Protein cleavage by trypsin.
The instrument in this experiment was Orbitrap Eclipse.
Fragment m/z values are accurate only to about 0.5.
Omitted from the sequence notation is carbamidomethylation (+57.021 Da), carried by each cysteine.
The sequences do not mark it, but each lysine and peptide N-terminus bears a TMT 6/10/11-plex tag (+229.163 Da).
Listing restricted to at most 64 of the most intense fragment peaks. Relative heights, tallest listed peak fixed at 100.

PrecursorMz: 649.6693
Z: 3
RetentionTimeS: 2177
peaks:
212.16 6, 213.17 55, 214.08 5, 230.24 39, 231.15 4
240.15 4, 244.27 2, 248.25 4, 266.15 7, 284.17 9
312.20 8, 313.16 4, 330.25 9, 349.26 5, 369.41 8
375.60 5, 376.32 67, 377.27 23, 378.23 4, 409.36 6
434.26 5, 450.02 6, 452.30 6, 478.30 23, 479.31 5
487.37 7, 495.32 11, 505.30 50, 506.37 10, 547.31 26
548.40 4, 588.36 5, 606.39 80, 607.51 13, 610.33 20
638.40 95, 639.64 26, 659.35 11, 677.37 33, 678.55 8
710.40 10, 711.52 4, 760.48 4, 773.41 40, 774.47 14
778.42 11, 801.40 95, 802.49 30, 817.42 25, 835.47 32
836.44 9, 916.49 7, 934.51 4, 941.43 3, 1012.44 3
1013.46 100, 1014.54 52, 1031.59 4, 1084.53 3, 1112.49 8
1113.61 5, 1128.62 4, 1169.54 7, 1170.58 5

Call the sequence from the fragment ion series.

At charge 3+, a precursor m/z of 649.6693 gives a neutral mass of 1945.986 Da.

y ions: C-terminus first, starting mass water plus a proton (19.018):
y1 376.32: +357.30 = K(+229.16)
y2 505.30: +128.98 = E
y3 606.39: +101.09 = T
y4 677.37: +70.98 = A
y5 778.42: +101.05 = T
y6 835.47: +57.05 = G
y7 934.51: +99.04 = V
The last y ion falls 1012.48 short of MH+, which corresponds to unidentified residues

Beginning at a proton (1.007), read the b ions from the N-terminus:
b2 478.30: +477.29 = a mass that would fit F + T, or M(+15.99) + T, after taking off the terminal +229.16
b3 638.40: +160.10 = C(+57.02)
b4 801.40: +163.00 = Y
b6 1013.46: +212.06 = a mass that would fit D + P, or L/I + V
b7 1112.49: +99.03 = V
b8 1169.54: +57.05 = G

Combined: <477.29>CY<212.06>VGTATEK. These steps give only the mass of each gap.

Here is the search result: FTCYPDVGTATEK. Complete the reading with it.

[TMT6plex]-FT accounts for the 477.29 gap (calc. 477.279).
PD accounts for the 212.06 gap (calc. 212.080).
Its calculated mass is 1945.986 Da, and the precursor gives 1945.986.

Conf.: 0.99
What each peak is:
b6+ 1013.46
b3+ 638.40
b4+ 801.40
y3+ 606.39
y1+ 376.32
b6+ iso1 1014.54
y2+ 505.30
a4+ 773.41
y4+ 677.37
y6+ 835.47
b4+ iso1 802.49
b2+ 478.30
a3+ 610.33
y3+ iso1 607.51
y5+ 778.42
y4-H2O+ 659.35
y2+ iso1 506.37
y6+ iso1 836.44
b7+ 1112.49
y4+ iso1 678.55
b8+ 1169.54
y2-H2O+ 487.37
y6-H2O++ 409.36
y3-H2O+ 588.36
b7+ iso1 1113.61
a1+ 349.26
b2+ iso1 479.31
b8+ iso1 1170.58
y8-H2O+ 1031.59
y7+ 934.51
y9-H2O+ 1128.62
y5-H2O+ 760.48